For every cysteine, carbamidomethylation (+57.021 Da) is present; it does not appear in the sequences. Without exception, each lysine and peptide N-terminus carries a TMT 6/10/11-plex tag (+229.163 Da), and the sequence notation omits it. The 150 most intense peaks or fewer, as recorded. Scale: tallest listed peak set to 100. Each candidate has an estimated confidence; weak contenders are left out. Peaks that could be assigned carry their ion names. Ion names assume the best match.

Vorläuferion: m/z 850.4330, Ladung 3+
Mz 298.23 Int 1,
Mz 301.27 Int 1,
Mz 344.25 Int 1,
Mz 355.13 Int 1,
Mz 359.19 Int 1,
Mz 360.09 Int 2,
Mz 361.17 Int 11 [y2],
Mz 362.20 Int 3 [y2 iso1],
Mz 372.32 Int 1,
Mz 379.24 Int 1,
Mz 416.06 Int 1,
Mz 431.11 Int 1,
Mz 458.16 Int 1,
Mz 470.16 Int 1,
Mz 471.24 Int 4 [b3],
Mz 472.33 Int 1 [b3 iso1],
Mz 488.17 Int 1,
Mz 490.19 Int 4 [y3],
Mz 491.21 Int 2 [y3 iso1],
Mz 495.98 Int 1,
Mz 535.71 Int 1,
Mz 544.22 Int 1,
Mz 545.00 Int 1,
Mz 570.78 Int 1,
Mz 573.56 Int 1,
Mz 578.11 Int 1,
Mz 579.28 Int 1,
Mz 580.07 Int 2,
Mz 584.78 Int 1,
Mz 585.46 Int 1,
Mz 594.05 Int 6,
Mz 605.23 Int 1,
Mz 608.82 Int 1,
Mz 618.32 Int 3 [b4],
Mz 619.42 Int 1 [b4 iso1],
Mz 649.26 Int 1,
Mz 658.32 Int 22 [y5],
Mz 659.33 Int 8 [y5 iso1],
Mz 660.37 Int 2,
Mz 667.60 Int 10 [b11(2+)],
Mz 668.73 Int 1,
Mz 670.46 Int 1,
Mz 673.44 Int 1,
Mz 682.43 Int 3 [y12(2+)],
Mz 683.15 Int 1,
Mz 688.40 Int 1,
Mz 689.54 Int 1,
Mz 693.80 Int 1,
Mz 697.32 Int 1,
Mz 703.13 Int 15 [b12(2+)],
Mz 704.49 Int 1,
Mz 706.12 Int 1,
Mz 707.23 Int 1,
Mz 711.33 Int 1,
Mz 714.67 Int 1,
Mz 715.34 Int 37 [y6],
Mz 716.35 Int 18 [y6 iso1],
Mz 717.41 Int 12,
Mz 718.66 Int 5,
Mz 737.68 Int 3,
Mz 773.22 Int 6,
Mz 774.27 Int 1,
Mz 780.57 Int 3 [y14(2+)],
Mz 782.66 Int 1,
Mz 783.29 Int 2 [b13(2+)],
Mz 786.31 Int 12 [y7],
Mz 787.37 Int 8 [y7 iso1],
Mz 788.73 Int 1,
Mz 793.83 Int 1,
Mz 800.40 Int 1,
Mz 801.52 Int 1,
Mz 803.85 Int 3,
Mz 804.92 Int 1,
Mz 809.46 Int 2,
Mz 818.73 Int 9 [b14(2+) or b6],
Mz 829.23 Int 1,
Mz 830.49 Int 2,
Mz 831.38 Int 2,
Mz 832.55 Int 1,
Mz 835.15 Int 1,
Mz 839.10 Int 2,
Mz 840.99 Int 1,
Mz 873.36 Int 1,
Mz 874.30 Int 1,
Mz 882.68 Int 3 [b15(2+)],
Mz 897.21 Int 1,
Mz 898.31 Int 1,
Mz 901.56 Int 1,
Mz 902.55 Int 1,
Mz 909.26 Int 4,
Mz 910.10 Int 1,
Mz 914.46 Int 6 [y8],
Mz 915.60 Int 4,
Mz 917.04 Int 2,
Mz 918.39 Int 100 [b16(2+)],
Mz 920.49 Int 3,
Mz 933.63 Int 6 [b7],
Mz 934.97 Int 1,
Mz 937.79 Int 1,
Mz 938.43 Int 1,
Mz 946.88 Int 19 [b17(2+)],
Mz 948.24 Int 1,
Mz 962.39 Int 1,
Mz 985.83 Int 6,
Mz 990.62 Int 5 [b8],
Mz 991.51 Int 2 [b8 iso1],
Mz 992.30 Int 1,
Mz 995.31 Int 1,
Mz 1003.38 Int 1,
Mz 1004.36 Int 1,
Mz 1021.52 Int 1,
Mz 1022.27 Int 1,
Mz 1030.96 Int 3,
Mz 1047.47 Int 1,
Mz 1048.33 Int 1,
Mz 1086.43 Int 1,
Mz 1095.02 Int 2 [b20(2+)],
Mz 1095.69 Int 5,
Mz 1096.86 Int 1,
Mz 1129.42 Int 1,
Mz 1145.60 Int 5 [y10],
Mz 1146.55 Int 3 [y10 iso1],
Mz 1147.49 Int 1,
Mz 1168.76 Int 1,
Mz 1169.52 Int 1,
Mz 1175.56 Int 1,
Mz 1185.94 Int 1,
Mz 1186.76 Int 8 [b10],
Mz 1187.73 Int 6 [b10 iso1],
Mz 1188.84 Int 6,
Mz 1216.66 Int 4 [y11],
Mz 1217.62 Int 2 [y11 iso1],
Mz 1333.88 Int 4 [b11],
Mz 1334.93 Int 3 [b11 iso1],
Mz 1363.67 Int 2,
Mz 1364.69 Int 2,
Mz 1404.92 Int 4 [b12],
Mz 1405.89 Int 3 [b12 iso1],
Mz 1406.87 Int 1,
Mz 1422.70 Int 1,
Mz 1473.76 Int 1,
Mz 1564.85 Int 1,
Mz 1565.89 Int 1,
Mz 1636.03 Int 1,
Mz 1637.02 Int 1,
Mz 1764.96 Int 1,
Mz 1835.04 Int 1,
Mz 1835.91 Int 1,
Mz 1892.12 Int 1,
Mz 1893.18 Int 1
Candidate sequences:
1. AAVFVTDGPVFACAQAGPAEWR, 0.99
Modified residues: only the fixed ones
Elemental formula: C113[13C]4H174N29[15N]O32S
Calculated monoisotopic mass: 2548.2736 Da
Cleavages seen: 14 of 21
Protein match: Narbonolide/10-deoxymethynolide synthase PikA1 (PAPYR_8948, A0ABQ8U9J5)
Residues: 12946-12967
Observed mass: 2548.277 Da

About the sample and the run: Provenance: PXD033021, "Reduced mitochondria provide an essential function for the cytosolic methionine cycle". Sample species: Paratrimastix pyriformis. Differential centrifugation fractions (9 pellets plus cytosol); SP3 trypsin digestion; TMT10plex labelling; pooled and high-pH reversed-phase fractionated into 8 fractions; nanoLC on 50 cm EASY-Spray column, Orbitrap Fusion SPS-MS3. Sample details: material: cells; tmt channels: differential centrifugation subcellular fractions (LOPIT). Protein cleavage by trypsin. Recorded with CID fragmentation (instrument: Orbitrap Fusion). Fragment masses are of low resolution, good to about 0.5 m/z.